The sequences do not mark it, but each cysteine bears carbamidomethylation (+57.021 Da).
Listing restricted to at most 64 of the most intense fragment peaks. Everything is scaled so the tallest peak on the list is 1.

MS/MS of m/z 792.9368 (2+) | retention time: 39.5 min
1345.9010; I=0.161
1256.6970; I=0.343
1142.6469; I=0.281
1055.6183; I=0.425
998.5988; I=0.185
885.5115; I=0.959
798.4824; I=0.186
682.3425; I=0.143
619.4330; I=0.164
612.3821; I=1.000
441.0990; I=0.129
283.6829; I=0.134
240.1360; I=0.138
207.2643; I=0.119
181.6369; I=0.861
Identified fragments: y5 612.3821; y7 +SV 798.4824; y8 +S 885.5115; y9 +I 998.5988; y10 +G 1055.6183; y11 +S 1142.6469; y12 +N 1256.6970; b3-H2O 240.1360
Peptide: VTGANSGISSVPINLR
Match confidence: fairly confident
Other possibilities: n/a
Modified residues: none | Calculated mass: 1583.8631 Da | Cleavages seen: 7 of 15 | Species: Saccharomyces cerevisiae | Residues the ladder does not order: V1-A4, S10-V11, P12-R16

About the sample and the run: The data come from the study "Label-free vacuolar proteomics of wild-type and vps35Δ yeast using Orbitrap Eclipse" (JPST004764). Origin (species): Saccharomyces cerevisiae. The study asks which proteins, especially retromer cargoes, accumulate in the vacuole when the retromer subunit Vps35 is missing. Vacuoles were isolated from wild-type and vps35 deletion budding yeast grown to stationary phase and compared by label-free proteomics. Recorded for this sample: strain: BY4741; material: isolated vacuoles; genotype: wild type; time: stationary phase. Proteolytic enzyme: trypsin. Instrument: Orbitrap Eclipse; fragmentation: HCD.